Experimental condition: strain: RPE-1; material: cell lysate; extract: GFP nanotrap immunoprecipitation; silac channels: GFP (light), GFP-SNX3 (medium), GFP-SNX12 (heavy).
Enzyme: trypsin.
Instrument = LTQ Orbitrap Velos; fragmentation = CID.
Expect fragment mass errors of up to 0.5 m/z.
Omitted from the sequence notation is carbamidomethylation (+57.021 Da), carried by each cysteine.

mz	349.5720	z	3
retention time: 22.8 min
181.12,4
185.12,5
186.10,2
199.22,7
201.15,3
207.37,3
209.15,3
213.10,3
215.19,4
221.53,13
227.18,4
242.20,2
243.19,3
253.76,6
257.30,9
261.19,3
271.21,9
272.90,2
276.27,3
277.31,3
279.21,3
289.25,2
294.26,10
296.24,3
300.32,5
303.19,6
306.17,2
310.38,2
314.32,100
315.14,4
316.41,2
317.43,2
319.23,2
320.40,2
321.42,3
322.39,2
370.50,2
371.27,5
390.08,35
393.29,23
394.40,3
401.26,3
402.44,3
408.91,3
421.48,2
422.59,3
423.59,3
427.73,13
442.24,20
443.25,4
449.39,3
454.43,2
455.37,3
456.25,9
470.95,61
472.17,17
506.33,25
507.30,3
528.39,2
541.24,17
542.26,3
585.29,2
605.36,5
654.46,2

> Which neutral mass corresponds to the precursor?
Result 1045.694 Da; calc: (m/z − 1.00728) × 3.

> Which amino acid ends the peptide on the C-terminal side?
Arginine (R)

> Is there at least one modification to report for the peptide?
Yes, namely a heavy SILAC label on R1 and a heavy SILAC label on R9.

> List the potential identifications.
{"R[Label:13C(6)]HAAVLVLR[Label:13C(6)]": "secure"}

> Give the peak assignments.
[(181.12, "y(1)"), (221.53, "b(4)^2"), (271.21, "b(5)^2"), (294.26, "y(2)"), (300.32, "b(2)"), (371.27, "b(3)"), (393.29, "y(3)"), (394.40, "y(3) 13C"), (442.24, "b(4)"), (443.25, "b(4) 13C"), (506.33, "y(4)"), (507.30, "y(4) 13C"), (541.24, "b(5)"), (542.26, "b(5) 13C"), (605.36, "y(5)"), (654.46, "b(6)")]

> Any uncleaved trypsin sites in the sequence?
None were missed.